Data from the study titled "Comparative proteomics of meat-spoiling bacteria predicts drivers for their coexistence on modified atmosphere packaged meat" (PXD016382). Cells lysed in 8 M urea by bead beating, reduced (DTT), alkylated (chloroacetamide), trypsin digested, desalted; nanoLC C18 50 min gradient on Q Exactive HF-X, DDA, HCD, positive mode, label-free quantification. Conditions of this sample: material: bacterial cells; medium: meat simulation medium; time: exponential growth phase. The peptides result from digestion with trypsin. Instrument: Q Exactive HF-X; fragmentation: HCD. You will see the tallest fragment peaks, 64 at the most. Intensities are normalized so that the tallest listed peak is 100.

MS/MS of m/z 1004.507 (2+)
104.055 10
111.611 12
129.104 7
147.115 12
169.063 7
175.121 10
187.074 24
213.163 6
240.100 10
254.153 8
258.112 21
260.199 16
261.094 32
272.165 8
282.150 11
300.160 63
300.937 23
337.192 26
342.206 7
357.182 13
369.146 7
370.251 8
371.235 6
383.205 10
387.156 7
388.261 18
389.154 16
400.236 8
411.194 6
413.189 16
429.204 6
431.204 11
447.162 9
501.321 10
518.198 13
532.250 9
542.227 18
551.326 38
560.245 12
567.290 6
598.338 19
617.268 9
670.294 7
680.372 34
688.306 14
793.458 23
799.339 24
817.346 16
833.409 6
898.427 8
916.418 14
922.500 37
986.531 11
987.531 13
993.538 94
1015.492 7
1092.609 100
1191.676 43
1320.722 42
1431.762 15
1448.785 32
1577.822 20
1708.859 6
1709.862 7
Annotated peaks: 147.115 y1, 260.199 y2, 388.261 y3, 551.326 y4, 680.372 y5, 793.458 y6, 922.500 y7, 993.538 y8, 1092.609 y9, 1191.676 y10, 1320.722 y11, 1448.785 y12, 1577.822 y13, 1708.859 y14, 187.074 b2, 300.160 b3, 431.204 b4, 560.245 b5, 688.306 b6, 817.346 b7, 916.418 b8, 1015.492 b9, 129.104 y1-18, 370.251 y3-18, 371.235 y3-17, 1431.762 y12-17, 169.063 b2-18, 282.150 b3-18, 413.189 b4-18, 670.294 b6-18, 799.339 b7-18, 272.165 a3, 532.250 a5, 240.100 internal-EQ-18, 258.112 internal-EQ, 261.094 internal-ME, 357.182 internal-QEV, 369.146 internal-EQE-18, 387.156 internal-EQE, 389.154 internal-MEQ, 518.198 internal-MEQE, 104.055 imm M, 1709.862 y14 13C
Putative peptide: EGIMEQEVVAEIEYQLK, fairly high
Monoisotopic mass: 2006.9871 Da
Intensity explained: 80%
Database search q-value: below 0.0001
Order not fixed by the main ion series: E1-G2